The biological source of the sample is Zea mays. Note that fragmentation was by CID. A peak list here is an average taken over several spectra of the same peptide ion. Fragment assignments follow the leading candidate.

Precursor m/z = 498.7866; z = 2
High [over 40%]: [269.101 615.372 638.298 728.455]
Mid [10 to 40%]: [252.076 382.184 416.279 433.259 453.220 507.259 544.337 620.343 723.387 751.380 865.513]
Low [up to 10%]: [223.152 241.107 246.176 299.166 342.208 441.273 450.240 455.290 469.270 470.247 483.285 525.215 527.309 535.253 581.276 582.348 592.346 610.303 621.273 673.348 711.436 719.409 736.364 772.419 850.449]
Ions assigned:
246.18: y2
416.28: y4
544.34: y5
615.37: y6
728.46: y7
865.51: y8
433.26: y8++
269.10: b2
382.18: b3
453.22: b4
581.28: b5
638.30: b6
751.38: b7
850.45: b8
527.31: y5-NH3
621.27: b6-NH3
241.11: a2
610.30: a6
723.39: a7
299.17: int(QGI)
450.24: int(HIAQ)
Best candidate: MHIAQGIVK (0.99)
Molecular formula: C44H77N13O11S
Share of listed intensity explained: 79%
Bonds covered: 8 of 8
Residues whose order the peaks leave open: none